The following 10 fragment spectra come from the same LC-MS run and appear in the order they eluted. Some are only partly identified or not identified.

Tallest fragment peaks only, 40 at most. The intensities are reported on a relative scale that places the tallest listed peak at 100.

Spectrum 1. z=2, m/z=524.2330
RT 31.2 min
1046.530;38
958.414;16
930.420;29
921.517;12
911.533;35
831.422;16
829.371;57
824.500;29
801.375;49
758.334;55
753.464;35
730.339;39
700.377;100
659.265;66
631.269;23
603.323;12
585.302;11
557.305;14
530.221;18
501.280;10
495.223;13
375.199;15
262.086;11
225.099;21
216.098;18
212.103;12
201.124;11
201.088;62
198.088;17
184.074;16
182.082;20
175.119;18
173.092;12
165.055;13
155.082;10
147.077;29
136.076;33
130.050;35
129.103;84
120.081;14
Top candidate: [+42.0106]-SDEREVAEA (confidence 90%)
Chemical formula: C41H66N12O20
Source protein: Synaptic vesicle membrane protein VAT-1 homolog (VAT1, Q99536)
Order not shown by the fragments: D2-R4
Matched peaks:
1046.530;38 (unknown)
958.414;16 (b8)
930.420;29 (a8)
921.517;12 (unknown)
911.533;35 (unknown)
831.422;16 (unknown)
829.371;57 (b7)
824.500;29 (unknown)
801.375;49 (a7)
758.334;55 (b6)
753.464;35 (unknown)
730.339;39 (a6)
700.377;100 (unknown)
659.265;66 (b5)
631.269;23 (a5)
603.323;12 (unknown)
585.302;11 (unknown)
557.305;14 (unknown)
530.221;18 (b4)
501.280;10 (unknown)
495.223;13 (unknown)
375.199;15 (unknown)
262.086;11 (unknown)
225.099;21 (unknown)
216.098;18 (unknown)
212.103;12 (unknown)
201.124;11 (unknown)
201.088;62 (y2-H2O)
198.088;17 (unknown)
184.074;16 (unknown)
182.082;20 (unknown)
175.119;18 (unknown)
173.092;12 (unknown)
165.055;13 (unknown)
155.082;10 (unknown)
147.077;29 (unknown)
136.076;33 (unknown)
130.050;35 (b1)
129.103;84 (unknown)
120.081;14 (unknown)

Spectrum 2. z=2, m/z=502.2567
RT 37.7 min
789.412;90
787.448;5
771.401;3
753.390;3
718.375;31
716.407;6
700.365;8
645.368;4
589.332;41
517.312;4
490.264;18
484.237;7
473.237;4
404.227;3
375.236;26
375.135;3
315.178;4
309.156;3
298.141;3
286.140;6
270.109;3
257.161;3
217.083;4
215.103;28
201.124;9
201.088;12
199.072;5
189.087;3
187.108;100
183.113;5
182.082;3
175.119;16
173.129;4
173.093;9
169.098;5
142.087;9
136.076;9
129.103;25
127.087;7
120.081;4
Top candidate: DVAEVDTVR (confidence 98%)
Chemical formula: C41H70N12O17
Source protein: Plectin (PLEC, Q15149)
Order not shown by the fragments: D1-V2, T7-V8
Matched peaks:
789.412;90 (y7)
787.448;5 (unknown)
771.401;3 (y7-H2O)
753.390;3 (unknown)
718.375;31 (y6)
716.407;6 (unknown)
700.365;8 (y6-H2O)
645.368;4 (unknown)
589.332;41 (y5)
517.312;4 (unknown)
490.264;18 (y4)
484.237;7 (unknown)
473.237;4 (y4-NH3)
404.227;3 (unknown)
375.236;26 (y3)
375.135;3 (unknown)
315.178;4 (unknown)
309.156;3 (unknown)
298.141;3 (unknown)
286.140;6 (b3)
270.109;3 (unknown)
257.161;3 (y2-NH3)
217.083;4 (internal-DT)
215.103;28 (b2)
201.124;9 (internal-TV)
201.088;12 (internal-AE)
199.072;5 (internal-DT-H2O)
189.087;3 (internal-DT-CO)
187.108;100 (a2)
183.113;5 (internal-TV-H2O)
182.082;3 (unknown)
175.119;16 (y1)
173.129;4 (internal-TV-CO)
173.093;9 (internal-AE-CO)
169.098;5 (unknown)
142.087;9 (unknown)
136.076;9 (unknown)
129.103;25 (unknown)
127.087;7 (unknown)
120.081;4 (unknown)

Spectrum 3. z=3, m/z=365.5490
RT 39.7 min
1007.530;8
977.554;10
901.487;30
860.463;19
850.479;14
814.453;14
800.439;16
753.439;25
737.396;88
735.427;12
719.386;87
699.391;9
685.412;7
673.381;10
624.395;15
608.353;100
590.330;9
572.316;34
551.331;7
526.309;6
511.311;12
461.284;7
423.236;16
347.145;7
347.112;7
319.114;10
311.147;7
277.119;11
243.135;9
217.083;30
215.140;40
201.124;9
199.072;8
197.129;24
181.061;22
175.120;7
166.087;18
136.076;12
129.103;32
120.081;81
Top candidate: VEIELKRAH (confidence 75%); else something else (confidence 25%)
Matched peaks:
1007.530;8 (unknown)
977.554;10 (y8-H2O)
901.487;30 (unknown)
860.463;19 (unknown)
850.479;14 (unknown)
814.453;14 (unknown)
800.439;16 (unknown)
753.439;25 (y6)
737.396;88 (unknown)
735.427;12 (y6-H2O)
719.386;87 (unknown)
699.391;9 (unknown)
685.412;7 (unknown)
673.381;10 (unknown)
624.395;15 (y5)
608.353;100 (unknown)
590.330;9 (unknown)
572.316;34 (unknown)
551.331;7 (unknown)
526.309;6 (unknown)
511.311;12 (y4)
461.284;7 (b8-H2O(2+))
423.236;16 (unknown)
347.145;7 (unknown)
347.112;7 (unknown)
319.114;10 (unknown)
311.147;7 (unknown)
277.119;11 (unknown)
243.135;9 (unknown)
217.083;30 (unknown)
215.140;40 (unknown)
201.124;9 (a2)
199.072;8 (unknown)
197.129;24 (unknown)
181.061;22 (unknown)
175.120;7 (unknown)
166.087;18 (unknown)
136.076;12 (unknown)
129.103;32 (unknown)
120.081;81 (unknown)
Probable co-eluting peptide: DEIEGKRTF (3+, m/z 365.52): y1 166.087, y3 423.236, y4 551.331, y5 608.353, y6 737.396, y7 850.479

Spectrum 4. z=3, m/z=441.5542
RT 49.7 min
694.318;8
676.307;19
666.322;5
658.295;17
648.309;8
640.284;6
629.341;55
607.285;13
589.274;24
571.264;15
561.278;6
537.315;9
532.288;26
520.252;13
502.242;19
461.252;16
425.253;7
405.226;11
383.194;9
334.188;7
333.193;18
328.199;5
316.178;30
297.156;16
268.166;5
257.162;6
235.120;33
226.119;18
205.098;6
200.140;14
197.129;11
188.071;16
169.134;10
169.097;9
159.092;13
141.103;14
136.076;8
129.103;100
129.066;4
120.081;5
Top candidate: HPVADSSPAGAKW (confidence 99%)
Chemical formula: C59H87N17O18
Source protein: BPTF-associated chromatin complex component 1 (BACC1, Q8IXM2)
Order not shown by the fragments: H1-P2, G10-A11
Matched peaks:
694.318;8 (b7)
676.307;19 (b7-H2O)
666.322;5 (a7)
658.295;17 (unknown)
648.309;8 (unknown)
640.284;6 (unknown)
629.341;55 (y6)
607.285;13 (b6)
589.274;24 (b6-H2O)
571.264;15 (unknown)
561.278;6 (unknown)
537.315;9 (unknown)
532.288;26 (y5)
520.252;13 (b5)
502.242;19 (b5-H2O)
461.252;16 (y4)
425.253;7 (internal-PAGAK)
405.226;11 (b4)
383.194;9 (internal-PVAD)
334.188;7 (b3)
333.193;18 (y2)
328.199;5 (internal-AGAK)
316.178;30 (b3-H2O)
297.156;16 (internal-PAGA)
268.166;5 (internal-PVA)
257.162;6 (internal-GAK)
235.120;33 (b2)
226.119;18 (internal-PAG)
205.098;6 (y1)
200.140;14 (internal-AK)
197.129;11 (internal-PV)
188.071;16 (unknown)
169.134;10 (internal-PV-CO)
169.097;9 (internal-PA)
159.092;13 (imm(W))
141.103;14 (internal-PA-CO)
136.076;8 (unknown)
129.103;100 (unknown)
129.066;4 (internal-AG)
120.081;5 (unknown)

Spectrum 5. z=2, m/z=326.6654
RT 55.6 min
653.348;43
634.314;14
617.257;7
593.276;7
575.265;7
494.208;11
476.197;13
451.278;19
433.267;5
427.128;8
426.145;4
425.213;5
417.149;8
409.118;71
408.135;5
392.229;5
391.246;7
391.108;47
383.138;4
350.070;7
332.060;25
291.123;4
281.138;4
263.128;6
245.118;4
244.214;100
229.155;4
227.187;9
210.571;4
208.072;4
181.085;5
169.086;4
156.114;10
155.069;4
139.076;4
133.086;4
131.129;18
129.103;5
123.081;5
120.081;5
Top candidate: unknown

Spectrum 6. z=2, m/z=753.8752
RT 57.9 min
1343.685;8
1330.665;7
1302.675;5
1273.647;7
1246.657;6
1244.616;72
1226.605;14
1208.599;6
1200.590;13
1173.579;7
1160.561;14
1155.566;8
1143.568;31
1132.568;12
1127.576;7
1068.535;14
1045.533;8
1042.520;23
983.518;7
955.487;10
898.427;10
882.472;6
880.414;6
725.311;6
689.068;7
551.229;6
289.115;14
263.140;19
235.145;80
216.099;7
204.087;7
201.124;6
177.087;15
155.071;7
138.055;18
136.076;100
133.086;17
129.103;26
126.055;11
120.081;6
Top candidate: YVTTSTRTYSLGSA (confidence 99%)
Chemical formula: C65H103N17O24
Source protein: Vimentin (VIM, P08670)
Order not shown by the fragments: T6-S10, S13-A14
Matched peaks:
1343.685;8 (y13)
1330.665;7 (b12)
1302.675;5 (a12)
1273.647;7 (b11)
1246.657;6 (unknown)
1244.616;72 (y12)
1226.605;14 (y12-H2O)
1208.599;6 (unknown)
1200.590;13 (unknown)
1173.579;7 (unknown)
1160.561;14 (b10)
1155.566;8 (unknown)
1143.568;31 (y11)
1132.568;12 (a10)
1127.576;7 (unknown)
1068.535;14 (unknown)
1045.533;8 (unknown)
1042.520;23 (y10)
983.518;7 (unknown)
955.487;10 (y9)
898.427;10 (unknown)
882.472;6 (unknown)
880.414;6 (unknown)
725.311;6 (unknown)
689.068;7 (unknown)
551.229;6 (unknown)
289.115;14 (unknown)
263.140;19 (b2)
235.145;80 (a2)
216.099;7 (y3-H2O)
204.087;7 (unknown)
201.124;6 (internal-VT)
177.087;15 (y2)
155.071;7 (unknown)
138.055;18 (unknown)
136.076;100 (imm(Y))
133.086;17 (unknown)
129.103;26 (unknown)
126.055;11 (unknown)
120.081;6 (unknown)

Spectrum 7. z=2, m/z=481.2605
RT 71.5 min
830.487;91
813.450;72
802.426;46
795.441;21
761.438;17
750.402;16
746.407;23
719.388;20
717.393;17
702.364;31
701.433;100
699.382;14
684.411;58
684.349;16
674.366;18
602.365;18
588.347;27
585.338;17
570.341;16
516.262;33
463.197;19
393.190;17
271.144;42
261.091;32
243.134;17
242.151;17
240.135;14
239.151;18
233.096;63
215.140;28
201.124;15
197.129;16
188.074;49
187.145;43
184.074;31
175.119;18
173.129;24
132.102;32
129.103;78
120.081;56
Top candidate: MEVRVSQL (confidence 98%)
Chemical formula: C40H72N12O13S
Source protein: Core-binding factor subunit beta (CBFB, Q13951)
Order not shown by the fragments: M1-E2, V5-S6
Matched peaks:
830.487;91 (unknown)
813.450;72 (y7-NH3)
802.426;46 (unknown)
795.441;21 (unknown)
761.438;17 (unknown)
750.402;16 (unknown)
746.407;23 (unknown)
719.388;20 (unknown)
717.393;17 (unknown)
702.364;31 (b6)
701.433;100 (y6)
699.382;14 (unknown)
684.411;58 (y6-NH3)
684.349;16 (b6-H2O)
674.366;18 (a6)
602.365;18 (y5)
588.347;27 (unknown)
585.338;17 (y5-NH3)
570.341;16 (unknown)
516.262;33 (b4)
463.197;19 (unknown)
393.190;17 (unknown)
271.144;42 (unknown)
261.091;32 (b2)
243.134;17 (y2-NH3)
242.151;17 (y2-H2O)
240.135;14 (unknown)
239.151;18 (unknown)
233.096;63 (a2)
215.140;28 (unknown)
201.124;15 (unknown)
197.129;16 (unknown)
188.074;49 (unknown)
187.145;43 (unknown)
184.074;31 (unknown)
175.119;18 (unknown)
173.129;24 (unknown)
132.102;32 (y1)
129.103;78 (unknown)
120.081;56 (unknown)

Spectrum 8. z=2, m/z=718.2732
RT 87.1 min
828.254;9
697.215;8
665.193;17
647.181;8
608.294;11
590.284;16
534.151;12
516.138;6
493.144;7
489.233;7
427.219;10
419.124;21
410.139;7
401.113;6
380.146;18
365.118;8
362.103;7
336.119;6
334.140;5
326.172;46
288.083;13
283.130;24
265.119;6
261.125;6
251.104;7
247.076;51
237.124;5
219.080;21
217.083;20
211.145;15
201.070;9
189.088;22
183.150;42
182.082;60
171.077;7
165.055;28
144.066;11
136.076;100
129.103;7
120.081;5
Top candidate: MDMDGDYPIDTY (confidence 98%)
Chemical formula: C61H86N12O24S2
Source protein: Junction plakoglobin (JUP, P14923)
Order not shown by the fragments: M1-D2, M3-D4, G5-D6, P8-D10
Matched peaks:
828.254;9 (b7)
697.215;8 (unknown)
665.193;17 (b6)
647.181;8 (b6-H2O)
608.294;11 (y5)
590.284;16 (y5-H2O)
534.151;12 (unknown)
516.138;6 (unknown)
493.144;7 (b4)
489.233;7 (internal-DYPI)
427.219;10 (internal-PIDT)
419.124;21 (internal-DMDG)
410.139;7 (unknown)
401.113;6 (unknown)
380.146;18 (y3-H2O)
365.118;8 (unknown)
362.103;7 (internal-DMD)
336.119;6 (internal-GDY)
334.140;5 (unknown)
326.172;46 (internal-PID)
288.083;13 (internal-DGD)
283.130;24 (y2)
265.119;6 (y2-H2O)
261.125;6 (internal-YP)
251.104;7 (unknown)
247.076;51 (b2)
237.124;5 (unknown)
219.080;21 (a2)
217.083;20 (internal-DT)
211.145;15 (internal-PI)
201.070;9 (unknown)
189.088;22 (internal-DT-CO)
183.150;42 (internal-PI-CO)
182.082;60 (y1)
171.077;7 (unknown)
165.055;28 (unknown)
144.066;11 (unknown)
136.076;100 (imm(Y))
129.103;7 (unknown)
120.081;5 (unknown)

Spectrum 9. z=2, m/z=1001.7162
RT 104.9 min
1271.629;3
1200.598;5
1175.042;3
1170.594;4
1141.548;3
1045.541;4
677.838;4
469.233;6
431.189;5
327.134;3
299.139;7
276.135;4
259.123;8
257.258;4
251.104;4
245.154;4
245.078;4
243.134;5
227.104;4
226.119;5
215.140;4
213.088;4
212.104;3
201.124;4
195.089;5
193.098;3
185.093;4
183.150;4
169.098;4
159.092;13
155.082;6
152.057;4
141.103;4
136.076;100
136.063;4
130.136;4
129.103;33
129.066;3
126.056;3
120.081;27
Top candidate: unknown

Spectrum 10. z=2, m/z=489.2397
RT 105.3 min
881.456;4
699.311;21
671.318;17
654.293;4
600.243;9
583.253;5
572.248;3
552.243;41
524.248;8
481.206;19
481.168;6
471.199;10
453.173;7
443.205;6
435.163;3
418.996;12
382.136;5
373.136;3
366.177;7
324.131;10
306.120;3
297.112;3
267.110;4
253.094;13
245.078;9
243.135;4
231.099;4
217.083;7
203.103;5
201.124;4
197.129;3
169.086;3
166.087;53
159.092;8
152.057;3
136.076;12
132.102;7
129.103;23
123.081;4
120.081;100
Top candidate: VEHDAFIF (confidence 90%)
Chemical formula: C47H64N10O13
Source protein: Nuclear pore complex protein Nup160 (NUP160, Q12769)
Order not shown by the fragments: V1-H3
Matched peaks:
881.456;4 (unknown)
699.311;21 (b6)
671.318;17 (a6)
654.293;4 (unknown)
600.243;9 (unknown)
583.253;5 (unknown)
572.248;3 (unknown)
552.243;41 (b5)
524.248;8 (a5)
481.206;19 (b4)
481.168;6 (unknown)
471.199;10 (internal-HDAF)
453.173;7 (internal-EHDA)
443.205;6 (unknown)
435.163;3 (unknown)
418.996;12 (unknown)
382.136;5 (internal-EHD)
373.136;3 (unknown)
366.177;7 (b3)
324.131;10 (internal-HDA)
306.120;3 (unknown)
297.112;3 (unknown)
267.110;4 (internal-EH)
253.094;13 (internal-HD)
245.078;9 (unknown)
243.135;4 (unknown)
231.099;4 (unknown)
217.083;7 (unknown)
203.103;5 (unknown)
201.124;4 (a2)
197.129;3 (unknown)
169.086;3 (unknown)
166.087;53 (y1)
159.092;8 (unknown)
152.057;3 (unknown)
136.076;12 (unknown)
132.102;7 (unknown)
129.103;23 (unknown)
123.081;4 (unknown)
120.081;100 (imm(F))

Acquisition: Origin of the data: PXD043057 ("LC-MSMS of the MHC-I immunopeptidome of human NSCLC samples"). Sample species: Homo sapiens. Recorded for this sample: material: lung tumor tissue; clinical group: non-small cell lung carcinoma; extract: MHC class I immunoprecipitation (W6/32), eluted peptides. Protease treatment was omitted before the peptides were measured. Mass spectrometer: orbitrap.